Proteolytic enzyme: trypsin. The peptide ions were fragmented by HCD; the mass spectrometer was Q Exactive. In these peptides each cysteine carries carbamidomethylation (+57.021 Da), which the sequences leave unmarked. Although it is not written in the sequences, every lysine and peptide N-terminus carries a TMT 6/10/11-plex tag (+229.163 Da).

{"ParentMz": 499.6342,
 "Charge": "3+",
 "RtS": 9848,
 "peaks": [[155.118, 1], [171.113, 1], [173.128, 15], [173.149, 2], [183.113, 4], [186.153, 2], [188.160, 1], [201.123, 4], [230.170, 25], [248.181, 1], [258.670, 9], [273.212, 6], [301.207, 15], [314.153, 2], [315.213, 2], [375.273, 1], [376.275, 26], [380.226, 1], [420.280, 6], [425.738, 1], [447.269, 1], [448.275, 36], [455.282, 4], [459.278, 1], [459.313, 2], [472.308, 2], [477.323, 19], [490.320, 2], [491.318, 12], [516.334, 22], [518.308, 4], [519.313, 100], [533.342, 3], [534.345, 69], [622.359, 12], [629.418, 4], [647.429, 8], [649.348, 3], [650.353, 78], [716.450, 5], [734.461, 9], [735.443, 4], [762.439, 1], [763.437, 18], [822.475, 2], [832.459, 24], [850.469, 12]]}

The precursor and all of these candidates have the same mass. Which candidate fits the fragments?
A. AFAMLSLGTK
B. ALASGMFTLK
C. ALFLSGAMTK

AFAMLSLGTK, choice A.

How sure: secure
Fragment ions:
  376.275 y1
  477.323 y2
  534.345 y3
  647.429 y4
  734.461 y5
  301.207 b1
  448.275 b2
  519.313 b3
  650.353 b4
  763.437 b5
  850.469 b6
  459.313 y2-H2O
  516.334 y3-H2O
  258.670 y3-H2O^2+
  629.418 y4-H2O
  315.213 y4-H2O^2+
  716.450 y5-H2O
  832.459 b6-H2O
  273.212 a1
  420.280 a2
  491.318 a3
  622.359 a4
  735.443 a5
  822.475 a6
  171.113 internal-LG
  173.128 internal-LS-CO
  183.113 internal-LS-H2O
  201.123 internal-LS
  230.170 whole tag